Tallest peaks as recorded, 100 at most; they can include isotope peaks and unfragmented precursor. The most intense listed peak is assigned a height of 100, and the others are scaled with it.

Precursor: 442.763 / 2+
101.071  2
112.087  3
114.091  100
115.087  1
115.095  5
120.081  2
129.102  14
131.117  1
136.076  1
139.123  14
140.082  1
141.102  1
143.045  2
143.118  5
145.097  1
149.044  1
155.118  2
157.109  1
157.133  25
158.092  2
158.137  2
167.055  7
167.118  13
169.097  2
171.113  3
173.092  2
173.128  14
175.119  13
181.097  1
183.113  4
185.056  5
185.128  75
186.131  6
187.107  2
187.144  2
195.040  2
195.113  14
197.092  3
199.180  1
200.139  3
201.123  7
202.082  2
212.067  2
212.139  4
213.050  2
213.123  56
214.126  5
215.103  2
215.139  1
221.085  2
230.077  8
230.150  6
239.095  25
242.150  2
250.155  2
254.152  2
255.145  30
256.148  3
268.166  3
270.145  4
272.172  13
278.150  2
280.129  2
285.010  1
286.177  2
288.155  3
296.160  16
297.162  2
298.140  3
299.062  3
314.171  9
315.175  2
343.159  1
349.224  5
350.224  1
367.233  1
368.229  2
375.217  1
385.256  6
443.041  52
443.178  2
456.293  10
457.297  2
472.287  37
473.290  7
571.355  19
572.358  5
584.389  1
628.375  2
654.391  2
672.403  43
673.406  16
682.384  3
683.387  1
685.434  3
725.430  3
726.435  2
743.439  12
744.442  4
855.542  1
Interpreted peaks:
* 175.119 = y(1)
* 272.172 = y(2)
* 472.287 = y(4)
* 571.355 = y(5)
* 185.128 = b(2)
* 314.171 = b(3)
* 157.109 = y(1)-H2O
* 158.092 = y(1)-NH3
* 255.145 = y(2)-NH3
* 682.384 = y(6)-H2O
* 167.118 = b(2)-H2O
* 296.160 = b(3)-H2O
* 157.133 = a(2)
* 112.087 = imm(R-NH3)
* 158.137 = a(2) iso1
* 186.131 = b(2) iso1
* 256.148 = y(2)-NH3 iso1
* 297.162 = b(3)-H2O iso1
* 315.175 = b(3) iso1
* 473.290 = y(4) iso1
* 572.358 = y(5) iso1
* 683.387 = y(6)-H2O iso1
Top candidate: LAEVLSPR
Match confidence: favoured
Runners-up: LAEVSLPR (outside chance)

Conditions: The specimen is from Xenopus laevis. For digestion, trypsin was used. Run on Orbitrap Fusion Lumos.